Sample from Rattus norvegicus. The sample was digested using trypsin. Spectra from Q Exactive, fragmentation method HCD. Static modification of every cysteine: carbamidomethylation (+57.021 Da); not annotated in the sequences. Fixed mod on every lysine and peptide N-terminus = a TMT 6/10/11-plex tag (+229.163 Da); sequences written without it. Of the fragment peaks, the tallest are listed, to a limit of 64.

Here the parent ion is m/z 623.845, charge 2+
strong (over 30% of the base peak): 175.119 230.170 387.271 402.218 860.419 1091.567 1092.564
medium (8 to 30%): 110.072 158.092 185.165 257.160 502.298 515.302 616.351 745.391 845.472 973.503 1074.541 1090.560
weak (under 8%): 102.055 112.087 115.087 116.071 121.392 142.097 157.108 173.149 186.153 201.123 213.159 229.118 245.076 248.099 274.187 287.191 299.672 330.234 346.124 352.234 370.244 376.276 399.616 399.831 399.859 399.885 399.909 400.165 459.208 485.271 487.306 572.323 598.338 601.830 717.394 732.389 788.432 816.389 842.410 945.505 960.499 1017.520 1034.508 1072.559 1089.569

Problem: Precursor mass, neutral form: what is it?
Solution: 1245.675 Da, the result of (m/z minus 1.00728) times 2.

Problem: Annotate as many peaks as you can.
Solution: y(1) +R (175.119), y(2) +V (274.187), y(3) +L (387.271), y(4) +D (502.298), y(6) +TE (732.389), y(7) +I (845.472), y(8) +D (960.499), b(1) +G (287.191), b(2) +D (402.218), b(3) +I (515.302), b(4) +T (616.351), b(5) +E (745.391), b(6) +D (860.419), b(7) +L (973.503), y(1)-H2O (157.108), y(1)-NH3 (158.092), y(2)-NH3 (257.160), y(3)-NH3 (370.244), y(4)-NH3 (485.271), b(4)-H2O (598.338), b(6)-H2O (842.410), a(3) (487.306), a(5) (717.394), a(7) (945.505), int LV-CO (185.165), int DI-CO (201.123), int LV (213.159), int DI (229.118), int ED (245.076), int TED (346.124), int DITE (459.208), immonium E (102.055), immonium R-NH3 (112.087), cleaved tag (230.170)

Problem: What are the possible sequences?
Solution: GDITEDLVR (confidence 99%)